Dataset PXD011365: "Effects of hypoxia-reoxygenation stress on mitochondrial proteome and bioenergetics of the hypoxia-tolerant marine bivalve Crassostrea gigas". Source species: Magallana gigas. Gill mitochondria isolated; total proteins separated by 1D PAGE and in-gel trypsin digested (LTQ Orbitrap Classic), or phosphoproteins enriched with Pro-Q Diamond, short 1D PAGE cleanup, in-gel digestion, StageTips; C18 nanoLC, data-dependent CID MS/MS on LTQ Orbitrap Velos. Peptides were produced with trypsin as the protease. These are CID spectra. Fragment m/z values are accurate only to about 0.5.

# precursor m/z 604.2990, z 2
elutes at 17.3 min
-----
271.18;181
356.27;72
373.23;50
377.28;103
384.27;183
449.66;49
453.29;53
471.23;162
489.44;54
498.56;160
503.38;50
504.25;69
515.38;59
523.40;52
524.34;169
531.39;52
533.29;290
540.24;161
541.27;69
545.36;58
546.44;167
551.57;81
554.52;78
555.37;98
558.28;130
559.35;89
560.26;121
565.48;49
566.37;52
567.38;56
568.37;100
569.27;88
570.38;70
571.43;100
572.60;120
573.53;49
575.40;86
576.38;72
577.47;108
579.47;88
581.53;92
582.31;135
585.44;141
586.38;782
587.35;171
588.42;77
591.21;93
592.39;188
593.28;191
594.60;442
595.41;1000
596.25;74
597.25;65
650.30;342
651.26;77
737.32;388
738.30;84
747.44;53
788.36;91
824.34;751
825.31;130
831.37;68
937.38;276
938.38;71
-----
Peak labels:
p-H2O++	595.41
y8	824.34
y7	737.32
y6	650.30
y10++	533.29
y9	937.38
y5	593.28
b4	384.27
b3	271.18
b5	471.23
b6-H2O	540.24
b6	558.28
y8 M+1	825.31
y3	377.28
y7 M+1	738.30
y6 M+1	651.26
a4	356.27
y9 M+1	938.38
b9	831.37
b5-H2O	453.29
Peptide candidates: {"AAQISSGN[+0.9840]TTTR": "95%"}
Elemental formula: C47H82N16O21; Calculated mass: 1206.5840 Da; Explained intensity: 49%; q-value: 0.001; Measured neutral mass: 1206.583 Da